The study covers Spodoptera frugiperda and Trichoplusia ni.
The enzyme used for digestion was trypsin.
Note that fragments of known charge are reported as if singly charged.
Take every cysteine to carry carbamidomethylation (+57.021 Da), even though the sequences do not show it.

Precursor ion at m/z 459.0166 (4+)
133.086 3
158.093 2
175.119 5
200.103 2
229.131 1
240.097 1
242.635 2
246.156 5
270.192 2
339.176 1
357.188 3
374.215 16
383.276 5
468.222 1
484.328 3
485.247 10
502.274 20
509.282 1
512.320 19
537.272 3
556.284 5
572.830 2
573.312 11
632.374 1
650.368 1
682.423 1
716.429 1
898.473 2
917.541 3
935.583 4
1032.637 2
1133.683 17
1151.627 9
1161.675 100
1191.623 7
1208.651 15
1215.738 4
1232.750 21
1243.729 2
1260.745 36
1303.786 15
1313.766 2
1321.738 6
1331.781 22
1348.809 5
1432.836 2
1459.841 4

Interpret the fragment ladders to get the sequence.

Precursor (4+) at m/z 459.0166: neutral mass 1832.037 Da.

y-ion series, C-terminus onward, starting at 19.018 (water plus a proton):
y1 175.119: +156.101 = R
y2 246.156: +71.037 = A
y3 374.215: +128.059 = Q
y4 502.274: +128.059 = Q
y5 573.312: +71.038 = A
y(n) 898.473: +325.161 = a gap of unknown composition
y(n) 1151.627: +253.154 = a gap consistent with P + R
y(n) 1208.651: +57.024 = G
y(n) 1321.738: +113.087 = L/I
MH+ minus the last y ion: 511.31 = a gap of unknown composition

b ladder, starting at 1.007 for a proton, read from the N-terminus:
b2 270.192: +269.185 = a gap consistent with L/I + R
b3 383.276: +113.084 = L/I
b4 512.320: +129.044 = E
b6 682.423: +170.103 = a gap consistent with A + V, or G + L/I
b8 935.583: +253.160 = a gap consistent with P + R
b9 1032.637: +97.054 = P
b10 1161.675: +129.038 = E
b11 1260.745: +99.070 = V
b12 1331.781: +71.036 = A
b13 1459.841: +128.060 = Q
Gap between the last b ion and the whole peptide (MH+, less water): 355.19 = a gap of unknown composition

The steps fix <269.185>LELG<253.160>PEVAQQAR, where a mass stands for residues that they leave open. L stands for leucine or isoleucine, which have the same mass.

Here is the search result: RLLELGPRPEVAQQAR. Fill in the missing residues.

- RL: calculated 269.185, observed 269.185
- PR: calculated 253.154, observed 253.160
Calculated mass 1832.038 Da; observed 1832.037 Da.

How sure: 99%
Explained peaks: 1161.675 b10, 1260.745 b11, 1331.781 b12, 1232.750 a11, 502.274 y4, 512.320 b4, 1133.683 a10, 374.215 y3, 1303.786 a12, 1208.651 y11, 573.312 y5, 485.247 y4-17, 1151.627 y10, 1191.623 y11-17, 1321.738 y12, 246.156 y2, 383.276 b3, 175.119 y1, 556.284 y5-17, 1459.841 b13, 935.583 b8, 357.188 y3-17, 484.328 a4, 1243.729 b11-17, 898.473 y8, 1032.637 b9, 1313.766 b12-18, 572.830 b10-17^2, 158.093 y1-17, 200.103 int(AQ), 270.192 b2, 229.131 y2-17, 682.423 b6